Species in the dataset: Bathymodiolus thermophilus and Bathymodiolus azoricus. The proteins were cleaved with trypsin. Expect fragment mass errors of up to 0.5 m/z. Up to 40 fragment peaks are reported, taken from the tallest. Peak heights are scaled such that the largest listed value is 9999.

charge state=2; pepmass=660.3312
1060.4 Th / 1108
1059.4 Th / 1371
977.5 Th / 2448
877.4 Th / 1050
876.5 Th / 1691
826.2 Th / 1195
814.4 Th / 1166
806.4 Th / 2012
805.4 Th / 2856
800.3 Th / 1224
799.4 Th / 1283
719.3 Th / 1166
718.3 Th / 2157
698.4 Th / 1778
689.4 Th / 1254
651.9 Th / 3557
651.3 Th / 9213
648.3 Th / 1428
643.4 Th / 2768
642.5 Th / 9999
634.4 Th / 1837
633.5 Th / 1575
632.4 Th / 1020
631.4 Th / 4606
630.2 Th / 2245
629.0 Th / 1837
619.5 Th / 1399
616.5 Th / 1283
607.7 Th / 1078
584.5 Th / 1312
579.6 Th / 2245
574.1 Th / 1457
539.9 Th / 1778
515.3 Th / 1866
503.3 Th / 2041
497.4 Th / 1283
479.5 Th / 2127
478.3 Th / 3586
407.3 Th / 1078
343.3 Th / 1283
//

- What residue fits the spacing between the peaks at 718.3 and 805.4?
  The gap is 87.1, which matches serine (S), residue mass 87.0.

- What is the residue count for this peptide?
  Its length is 14 residues.

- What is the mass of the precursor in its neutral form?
  With 1.00728 as the proton mass, (m/z − 1.00728) × 2 = 1318.648 Da.

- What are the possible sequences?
  1. GALTTASSGANQNK, 99%

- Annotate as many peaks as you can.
  343.3 -> b4, 497.4 -> b6-H2O, 503.3 -> y4, 515.3 -> b6, 539.9 -> y11^2+, 631.4 -> y6, 632.4 -> y6 13C, 651.3 -> precursor-H2O^2+, 689.4 -> b8, 718.3 -> y7, 719.3 -> y7 13C, 799.4 -> b10-H2O, 805.4 -> y8, 876.5 -> y9, 877.4 -> y9 13C, 977.5 -> y10, 1059.4 -> b12, 1060.4 -> b12 13C

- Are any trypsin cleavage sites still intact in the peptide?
  No, none.

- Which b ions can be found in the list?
  b4, b6, b8 and b12.